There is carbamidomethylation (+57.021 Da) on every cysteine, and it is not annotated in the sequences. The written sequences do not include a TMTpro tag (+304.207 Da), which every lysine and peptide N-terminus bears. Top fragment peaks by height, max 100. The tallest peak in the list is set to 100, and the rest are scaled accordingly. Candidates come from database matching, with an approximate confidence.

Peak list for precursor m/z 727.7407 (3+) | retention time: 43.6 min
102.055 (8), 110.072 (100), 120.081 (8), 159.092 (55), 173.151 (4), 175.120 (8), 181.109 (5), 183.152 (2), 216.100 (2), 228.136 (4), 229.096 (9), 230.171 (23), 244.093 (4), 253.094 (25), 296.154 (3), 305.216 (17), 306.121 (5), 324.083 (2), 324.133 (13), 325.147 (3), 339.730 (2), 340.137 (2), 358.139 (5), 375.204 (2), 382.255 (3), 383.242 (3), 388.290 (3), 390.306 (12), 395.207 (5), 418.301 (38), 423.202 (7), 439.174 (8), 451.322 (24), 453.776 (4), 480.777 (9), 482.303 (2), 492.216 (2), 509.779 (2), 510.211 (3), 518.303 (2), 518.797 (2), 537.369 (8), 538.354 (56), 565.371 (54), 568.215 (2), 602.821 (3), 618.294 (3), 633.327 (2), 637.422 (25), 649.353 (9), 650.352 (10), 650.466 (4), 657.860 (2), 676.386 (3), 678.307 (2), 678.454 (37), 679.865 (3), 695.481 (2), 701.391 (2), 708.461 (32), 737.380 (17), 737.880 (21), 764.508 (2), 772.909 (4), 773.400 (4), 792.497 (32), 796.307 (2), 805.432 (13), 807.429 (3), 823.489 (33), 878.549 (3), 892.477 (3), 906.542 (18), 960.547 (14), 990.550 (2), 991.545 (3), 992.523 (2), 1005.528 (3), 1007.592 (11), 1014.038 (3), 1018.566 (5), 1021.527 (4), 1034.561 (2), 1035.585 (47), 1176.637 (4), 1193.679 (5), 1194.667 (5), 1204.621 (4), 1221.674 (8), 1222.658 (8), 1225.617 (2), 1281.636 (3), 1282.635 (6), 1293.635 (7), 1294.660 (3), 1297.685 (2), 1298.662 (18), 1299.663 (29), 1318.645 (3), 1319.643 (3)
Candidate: LFINNEWHDAVSK [firm]
PTMs: only the fixed ones | Calculated mass: 2180.1875 Da | Explained intensity: 73% | Bonds covered: 12 of 12 | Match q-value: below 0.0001 | Taxon: Mus musculus | Measured neutral mass: 2180.200 Da | Residues the ladder does not order: none
Fragment ions:
immonium E: 102.055
immonium H: 110.072
immonium F: 120.081
immonium W: 159.092
int NE-CO: 216.100
int IN: 228.136
int NN: 229.096
int NE: 244.093
int HD: 253.094
cleaved tag: 305.216
int HDA: 324.133
int NNE: 358.139
int FIN: 375.204
a1: 390.306
b1: 418.301
int HDAV: 423.202
int WHD: 439.174
y1: 451.322
y6^2+: 480.777
int WHDA: 510.211
a2: 537.369
y2: 538.354
b2: 565.371
int EWHD: 568.215
y3: 637.422
b3: 678.454
b8^2+: 679.865
y4: 708.461
b9^2+: 737.380
b9^2+ 13C: 737.880
a4: 764.508
b4: 792.497
y5: 823.489
a5: 878.549
b5: 906.542
y6: 960.547
a6: 1007.592
b6-NH3: 1018.566
b6: 1035.585
b7: 1221.674

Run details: This one is from Mus musculus. Experimental condition: material: medial prefrontal cortex. Enzyme: trypsin. The mass spectrometer used for acquisition was Orbitrap Fusion Lumos.